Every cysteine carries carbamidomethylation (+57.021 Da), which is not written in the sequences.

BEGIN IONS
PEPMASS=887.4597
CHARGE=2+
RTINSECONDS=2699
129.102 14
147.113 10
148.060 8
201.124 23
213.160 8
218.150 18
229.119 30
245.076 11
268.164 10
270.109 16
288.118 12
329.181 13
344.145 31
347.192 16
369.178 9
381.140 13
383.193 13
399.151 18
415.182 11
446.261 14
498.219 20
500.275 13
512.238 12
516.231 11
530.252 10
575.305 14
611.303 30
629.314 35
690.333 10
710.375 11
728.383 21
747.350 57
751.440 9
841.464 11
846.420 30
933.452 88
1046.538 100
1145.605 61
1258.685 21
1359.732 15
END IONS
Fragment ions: 147.113 [y(1)], 218.150 [y(2)], 347.192 [y(3)], 446.261 [y(4)], 575.305 [y(5)], 690.333 [y(6)], 747.350 [y(7)], 846.420 [y(8)], 933.452 [y(9)], 1046.538 [y(10)], 1145.605 [y(11)], 1258.685 [y(12)], 1359.732 [y(13)], 229.119 [b(2)], 344.145 [b(3)], 415.182 [b(4)], 516.231 [b(5)], 629.314 [b(6)], 728.383 [b(7)], 841.464 [b(8)], 129.102 [y(1)-H2O], 329.181 [y(3)-H2O], 498.219 [b(5)-H2O], 611.303 [b(6)-H2O], 710.375 [b(7)-H2O], 201.124 [a(2)], 213.160 [internal LV], 245.076 [internal ED], 270.109 [internal DAT-H2O], 288.118 [internal DAT]
Plausible peptides:
1. VEDATLVLSVGDEVEAK, 0.99
Modifications: none; Formula: C76H128N18O30; Intensity explained: 87%; Cleavages seen: 15 of 16

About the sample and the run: Conditions of this sample: method: data-dependent acquisition. Enzyme: trypsin. The peptide ions were fragmented by HCD.